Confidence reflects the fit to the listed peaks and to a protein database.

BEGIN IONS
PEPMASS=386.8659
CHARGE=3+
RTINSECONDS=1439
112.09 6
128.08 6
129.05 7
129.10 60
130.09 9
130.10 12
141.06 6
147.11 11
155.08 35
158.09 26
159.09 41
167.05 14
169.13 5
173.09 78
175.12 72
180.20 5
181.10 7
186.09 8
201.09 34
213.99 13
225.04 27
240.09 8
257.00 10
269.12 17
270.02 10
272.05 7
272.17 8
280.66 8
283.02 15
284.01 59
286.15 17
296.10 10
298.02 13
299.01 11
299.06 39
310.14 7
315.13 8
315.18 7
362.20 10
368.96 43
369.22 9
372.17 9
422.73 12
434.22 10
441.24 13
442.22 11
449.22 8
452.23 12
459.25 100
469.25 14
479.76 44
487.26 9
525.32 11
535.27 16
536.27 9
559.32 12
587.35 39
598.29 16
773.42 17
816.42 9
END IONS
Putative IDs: {"AENAWKPSQK": "99%"}
Modifications: none; Theoretical neutral mass: 1157.5829 Da; Precursor mass error: -6.1 ppm; Bonds covered: 7 of 9; Residues whose order the peaks leave open: A1-E2, S8-Q9
Annotated peaks: {"129.10": "y1-H2O", "130.09": "y1-NH3", "147.11": "y1", "159.09": "immonium W", "173.09": "a2", "201.09": "b2", "315.13": "b3", "362.20": "y3", "372.17": "int NAW", "422.73": "y7++", "441.24": "y4-H2O", "442.22": "y4-NH3", "459.25": "y4", "479.76": "y8++", "535.27": "y9-H2O++", "587.35": "y5", "773.42": "y6"}

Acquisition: Organism: Homo sapiens. enzyme=trypsin. Note that fragmentation was by HCD.